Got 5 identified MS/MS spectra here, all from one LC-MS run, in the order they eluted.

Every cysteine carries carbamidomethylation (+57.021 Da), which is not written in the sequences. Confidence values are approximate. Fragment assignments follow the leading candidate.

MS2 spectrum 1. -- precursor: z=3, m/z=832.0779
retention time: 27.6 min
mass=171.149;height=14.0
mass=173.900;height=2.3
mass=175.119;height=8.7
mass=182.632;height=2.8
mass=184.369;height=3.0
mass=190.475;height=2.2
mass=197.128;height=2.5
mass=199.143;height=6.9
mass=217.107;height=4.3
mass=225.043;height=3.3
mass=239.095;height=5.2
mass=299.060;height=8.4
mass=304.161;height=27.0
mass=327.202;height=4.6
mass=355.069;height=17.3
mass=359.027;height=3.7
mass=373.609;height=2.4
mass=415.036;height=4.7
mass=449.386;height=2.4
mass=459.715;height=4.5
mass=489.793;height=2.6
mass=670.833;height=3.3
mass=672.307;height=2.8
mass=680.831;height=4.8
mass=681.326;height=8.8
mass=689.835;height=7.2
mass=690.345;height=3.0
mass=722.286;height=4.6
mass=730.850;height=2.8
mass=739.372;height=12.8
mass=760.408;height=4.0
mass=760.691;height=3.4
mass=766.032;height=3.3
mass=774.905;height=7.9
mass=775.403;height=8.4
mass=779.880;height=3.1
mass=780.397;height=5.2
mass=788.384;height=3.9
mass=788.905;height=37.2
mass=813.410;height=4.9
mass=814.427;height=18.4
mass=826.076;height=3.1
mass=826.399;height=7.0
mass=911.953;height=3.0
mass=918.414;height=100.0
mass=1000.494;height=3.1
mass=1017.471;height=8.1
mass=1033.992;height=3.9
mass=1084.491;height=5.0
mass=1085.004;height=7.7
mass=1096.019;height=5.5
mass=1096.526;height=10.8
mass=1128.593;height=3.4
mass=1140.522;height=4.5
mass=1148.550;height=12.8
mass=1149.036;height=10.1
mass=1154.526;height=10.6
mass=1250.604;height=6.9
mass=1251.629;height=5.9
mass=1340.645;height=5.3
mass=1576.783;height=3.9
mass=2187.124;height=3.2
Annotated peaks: 175.119 y1 +R, 304.161 y2 +E, 722.286 y6, 918.414 y8 +PV, 459.715 y8(2+), 1017.471 y9 +V, 1154.526 y10 +H, 911.953 y16(2+), 1033.992 y18(2+) +DE, 1148.550 y20(2+) +QT, 766.032 y20(3+), 199.143 b2 +VV, 327.202 b3 +Q, 672.307 b6 +TDE, 1000.494 b9 +TAR, 1128.593 b10 +K, 670.833 b12(2+) +PD, 739.372 b13(2+) +H, 1576.783 b14 +V, 788.905 b14(2+), 1096.019 b20(2+), 730.850 b13-17(2+), 780.397 b14-17(2+), 171.149 a2, 826.076 prec-18(3+), 826.399 prec-17(3+), 197.128 internal-VP, 1096.526 b20(2+) isotope
Peptide call: VVQTDETARKPDHVPVSSEDER
ID confidence: 99%

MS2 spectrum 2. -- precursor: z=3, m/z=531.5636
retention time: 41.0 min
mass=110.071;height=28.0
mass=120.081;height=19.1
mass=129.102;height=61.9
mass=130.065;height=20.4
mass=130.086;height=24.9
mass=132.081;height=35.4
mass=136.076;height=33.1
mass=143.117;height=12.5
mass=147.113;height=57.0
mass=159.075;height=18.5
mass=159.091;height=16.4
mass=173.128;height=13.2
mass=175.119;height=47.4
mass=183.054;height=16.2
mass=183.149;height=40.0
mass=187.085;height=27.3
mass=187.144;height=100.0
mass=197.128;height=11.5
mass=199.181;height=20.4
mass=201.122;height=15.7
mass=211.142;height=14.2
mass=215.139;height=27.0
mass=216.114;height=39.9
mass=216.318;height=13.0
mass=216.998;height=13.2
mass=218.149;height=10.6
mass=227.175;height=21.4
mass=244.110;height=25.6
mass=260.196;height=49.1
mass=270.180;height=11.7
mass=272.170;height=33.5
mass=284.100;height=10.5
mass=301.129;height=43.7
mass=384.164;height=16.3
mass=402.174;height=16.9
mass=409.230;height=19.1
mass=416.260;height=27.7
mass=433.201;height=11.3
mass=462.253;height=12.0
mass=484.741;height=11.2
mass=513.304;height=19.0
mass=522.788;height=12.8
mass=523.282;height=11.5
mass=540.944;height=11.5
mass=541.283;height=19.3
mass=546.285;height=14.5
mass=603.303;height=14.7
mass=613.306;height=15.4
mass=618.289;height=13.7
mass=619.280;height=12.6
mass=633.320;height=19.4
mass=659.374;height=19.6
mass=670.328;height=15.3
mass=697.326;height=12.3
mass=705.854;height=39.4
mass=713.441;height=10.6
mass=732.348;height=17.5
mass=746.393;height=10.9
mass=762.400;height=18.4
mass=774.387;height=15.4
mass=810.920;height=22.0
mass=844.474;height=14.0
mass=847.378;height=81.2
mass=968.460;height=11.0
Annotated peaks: 175.119 y1 +R, 603.303 y5, 732.348 y6 +E, 847.378 y7 +D
Peptide call: QEIDMEDEEADLR
ID confidence: 90%

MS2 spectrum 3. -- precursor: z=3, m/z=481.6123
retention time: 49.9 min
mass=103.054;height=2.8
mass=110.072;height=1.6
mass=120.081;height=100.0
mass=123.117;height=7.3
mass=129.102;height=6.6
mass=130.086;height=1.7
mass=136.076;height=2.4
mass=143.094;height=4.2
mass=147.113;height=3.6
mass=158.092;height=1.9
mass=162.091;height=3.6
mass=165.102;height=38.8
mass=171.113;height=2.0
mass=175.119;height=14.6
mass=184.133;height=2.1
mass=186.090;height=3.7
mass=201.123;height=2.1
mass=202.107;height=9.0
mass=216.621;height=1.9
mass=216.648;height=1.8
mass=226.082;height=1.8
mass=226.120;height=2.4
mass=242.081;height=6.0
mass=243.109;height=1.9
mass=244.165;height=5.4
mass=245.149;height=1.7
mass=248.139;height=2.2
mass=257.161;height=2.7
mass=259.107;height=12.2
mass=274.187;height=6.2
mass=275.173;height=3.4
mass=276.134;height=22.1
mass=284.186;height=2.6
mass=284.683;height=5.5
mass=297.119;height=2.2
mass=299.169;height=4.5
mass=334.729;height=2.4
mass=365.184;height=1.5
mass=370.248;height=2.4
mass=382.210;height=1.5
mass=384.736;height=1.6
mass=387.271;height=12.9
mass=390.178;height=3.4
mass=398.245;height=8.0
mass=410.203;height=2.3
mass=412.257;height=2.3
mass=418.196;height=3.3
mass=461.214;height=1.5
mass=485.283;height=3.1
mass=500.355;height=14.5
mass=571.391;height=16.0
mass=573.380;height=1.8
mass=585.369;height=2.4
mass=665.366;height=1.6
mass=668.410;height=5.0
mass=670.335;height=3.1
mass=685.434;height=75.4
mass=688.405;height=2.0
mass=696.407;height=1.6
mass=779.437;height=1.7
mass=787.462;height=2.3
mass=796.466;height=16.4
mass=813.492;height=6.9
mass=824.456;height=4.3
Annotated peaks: 147.113 y1 +K, 275.173 y2 +Q, 573.380 y5 +IGK, 688.405 y6 +D, 787.462 y7 +V, 665.366 y13(2+), 171.113 b2 +LG, 129.102 y1-18, 130.086 y1-17, 257.161 y2-18
Peptide call: LGGSVELVDIGKQK
ID confidence: 90%
Likely co-fragmented peptide: FQNALLVR (2+, m/z 480.79): 175.119 y1, 274.187 y2, 276.134 b2, 387.271 y3, 390.178 b3, 461.214 b4, 500.355 y4, 571.391 y5, 685.434 y6, 813.492 y7

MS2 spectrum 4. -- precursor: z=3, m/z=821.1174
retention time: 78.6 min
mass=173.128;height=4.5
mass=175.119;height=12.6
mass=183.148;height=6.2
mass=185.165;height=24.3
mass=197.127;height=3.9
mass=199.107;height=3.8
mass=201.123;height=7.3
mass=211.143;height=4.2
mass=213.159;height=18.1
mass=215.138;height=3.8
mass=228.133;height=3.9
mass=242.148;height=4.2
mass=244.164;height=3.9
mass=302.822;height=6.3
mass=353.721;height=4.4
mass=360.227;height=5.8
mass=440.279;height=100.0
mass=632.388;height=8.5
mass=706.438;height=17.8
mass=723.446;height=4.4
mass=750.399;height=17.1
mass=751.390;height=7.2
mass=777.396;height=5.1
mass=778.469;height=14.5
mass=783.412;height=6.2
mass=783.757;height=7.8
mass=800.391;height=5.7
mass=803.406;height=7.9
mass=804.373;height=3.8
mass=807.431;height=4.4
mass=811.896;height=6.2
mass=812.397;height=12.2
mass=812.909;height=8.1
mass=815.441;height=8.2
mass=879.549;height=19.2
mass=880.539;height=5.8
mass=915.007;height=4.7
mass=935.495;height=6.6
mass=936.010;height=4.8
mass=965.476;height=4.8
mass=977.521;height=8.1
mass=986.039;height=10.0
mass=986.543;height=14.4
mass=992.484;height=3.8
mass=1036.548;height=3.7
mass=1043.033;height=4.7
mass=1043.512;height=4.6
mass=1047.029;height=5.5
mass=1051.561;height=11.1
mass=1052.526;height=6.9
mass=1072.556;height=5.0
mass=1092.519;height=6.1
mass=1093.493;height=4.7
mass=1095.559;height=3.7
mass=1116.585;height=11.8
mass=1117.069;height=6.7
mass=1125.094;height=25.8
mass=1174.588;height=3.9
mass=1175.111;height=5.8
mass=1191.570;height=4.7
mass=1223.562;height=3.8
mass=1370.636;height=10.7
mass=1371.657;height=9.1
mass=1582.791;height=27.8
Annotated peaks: 175.119 y1 +R, 879.549 y8, 440.279 y8(2+), 632.388 y11(2+) +RLD, 986.039 y17(2+), 1051.561 y18(2+) +M, 1125.094 y19(2+) +F, 750.399 y19(3+), 213.159 b2 +IV, 360.227 b3 +F, 1582.791 b13, 977.521 y17-17(2+), 1116.585 y19-17(2+), 185.165 a2, 815.441 prec-17(3+), 986.543 y17(2+) isotope
Peptide call: IVFMTTNYIDRLDPALIRPGR
ID confidence: 90%

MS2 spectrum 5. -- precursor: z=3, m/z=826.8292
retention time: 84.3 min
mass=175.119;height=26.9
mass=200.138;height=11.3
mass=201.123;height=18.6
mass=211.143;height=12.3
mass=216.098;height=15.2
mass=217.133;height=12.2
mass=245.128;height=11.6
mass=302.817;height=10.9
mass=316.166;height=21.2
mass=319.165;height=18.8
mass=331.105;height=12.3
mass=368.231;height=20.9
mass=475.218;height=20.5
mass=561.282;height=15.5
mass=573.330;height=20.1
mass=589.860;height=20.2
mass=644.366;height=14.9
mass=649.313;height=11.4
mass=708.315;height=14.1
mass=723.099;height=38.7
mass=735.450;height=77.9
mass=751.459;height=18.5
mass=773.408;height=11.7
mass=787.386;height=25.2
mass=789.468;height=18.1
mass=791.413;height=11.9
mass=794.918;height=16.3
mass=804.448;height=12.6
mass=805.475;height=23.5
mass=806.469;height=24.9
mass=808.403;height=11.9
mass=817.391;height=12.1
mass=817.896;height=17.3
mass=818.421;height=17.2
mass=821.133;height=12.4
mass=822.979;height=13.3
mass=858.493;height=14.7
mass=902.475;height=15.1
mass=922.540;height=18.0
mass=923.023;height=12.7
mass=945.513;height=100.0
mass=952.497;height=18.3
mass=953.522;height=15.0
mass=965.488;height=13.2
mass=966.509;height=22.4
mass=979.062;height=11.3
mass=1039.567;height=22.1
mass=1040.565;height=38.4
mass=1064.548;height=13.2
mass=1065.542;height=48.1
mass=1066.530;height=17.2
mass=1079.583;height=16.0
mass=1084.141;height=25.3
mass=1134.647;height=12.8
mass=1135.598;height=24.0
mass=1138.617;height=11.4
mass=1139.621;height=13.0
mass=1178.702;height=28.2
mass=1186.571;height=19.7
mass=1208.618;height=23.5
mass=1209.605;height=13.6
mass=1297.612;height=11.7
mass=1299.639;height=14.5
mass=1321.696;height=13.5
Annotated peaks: 175.119 y1 +R, 822.979 y16(2+), 858.493 y17(2+) +A, 922.540 y18(2+) +Q, 979.062 y19(2+) +L, 1084.141 y21(2+) +PL, 723.099 y21(3+), 1134.647 y22(2+) +T, 211.143 b2 +IP, 805.475 b16(2+), 316.166 y3-17
Peptide call: IPTPLLQAHAAAQALLRPLVAGTR
ID confidence: 90%

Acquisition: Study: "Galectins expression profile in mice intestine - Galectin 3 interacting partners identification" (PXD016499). Organism: Mus musculus. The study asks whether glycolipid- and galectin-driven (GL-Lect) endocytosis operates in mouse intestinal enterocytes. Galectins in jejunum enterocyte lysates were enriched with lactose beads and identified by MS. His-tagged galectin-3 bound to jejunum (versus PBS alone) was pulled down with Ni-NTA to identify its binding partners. Recorded for this sample: strain: C57BL/6; material: jejunum enterocytes. Digestion protease: trypsin. Fragmentation was carried out by HCD.